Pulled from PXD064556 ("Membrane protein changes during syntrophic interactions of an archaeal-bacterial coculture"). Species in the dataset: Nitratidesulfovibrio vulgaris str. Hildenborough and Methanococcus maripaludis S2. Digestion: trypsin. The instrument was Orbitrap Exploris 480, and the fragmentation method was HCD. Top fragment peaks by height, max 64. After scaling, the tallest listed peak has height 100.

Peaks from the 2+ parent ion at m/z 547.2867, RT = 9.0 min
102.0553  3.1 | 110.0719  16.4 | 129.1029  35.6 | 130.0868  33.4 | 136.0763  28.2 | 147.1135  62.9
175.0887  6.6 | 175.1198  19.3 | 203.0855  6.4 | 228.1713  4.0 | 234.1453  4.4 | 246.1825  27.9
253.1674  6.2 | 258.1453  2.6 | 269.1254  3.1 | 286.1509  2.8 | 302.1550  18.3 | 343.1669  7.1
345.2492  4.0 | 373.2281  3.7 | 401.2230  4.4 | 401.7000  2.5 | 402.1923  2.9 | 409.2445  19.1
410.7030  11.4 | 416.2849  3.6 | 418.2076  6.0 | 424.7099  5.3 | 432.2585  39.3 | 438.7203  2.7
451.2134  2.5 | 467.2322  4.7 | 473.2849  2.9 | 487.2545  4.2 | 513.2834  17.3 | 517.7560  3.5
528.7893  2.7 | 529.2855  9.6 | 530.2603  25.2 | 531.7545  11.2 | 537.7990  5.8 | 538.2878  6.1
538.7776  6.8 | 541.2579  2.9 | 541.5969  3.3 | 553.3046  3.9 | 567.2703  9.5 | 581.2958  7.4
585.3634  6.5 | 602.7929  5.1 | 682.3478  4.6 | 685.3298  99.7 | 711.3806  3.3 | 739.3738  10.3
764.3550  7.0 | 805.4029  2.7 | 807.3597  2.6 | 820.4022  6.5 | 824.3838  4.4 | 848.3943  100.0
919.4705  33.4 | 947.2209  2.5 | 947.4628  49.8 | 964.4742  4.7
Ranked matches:
  IRQDGDYVK (99%)
Modified residues: none | Formula: C47H76N14O16 | Calculated mass: 1092.5564 Da | Error: +2.3 ppm | Explained intensity: 64% | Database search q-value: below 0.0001 | Source protein: Oxidoreductase, FAD/iron-sulfur cluster-binding domain protein (DVU_3071, Q726N5) | Species: Nitratidesulfovibrio vulgaris | Stretches of unproven order: I1-R2, Q3-D4, G5-D6
Identified fragments: 129.1029 (y1-18); 130.0868 (y1-17); 136.0763 (immonium Y); 147.1135 (y1); 228.1713 (y2-18); 246.1825 (y2); 253.1674 (b2-17); 343.1669 (b6^2); 409.2445 (y3); 513.2834 (b4); 538.2878 (p-18^2); 538.7776 (p-17^2); 581.2958 (y5); 685.3298 (b6); 807.3597 (y7-17); 820.4022 (a7); 824.3838 (y7); 848.3943 (b7); 919.4705 (a8); 947.4628 (b8)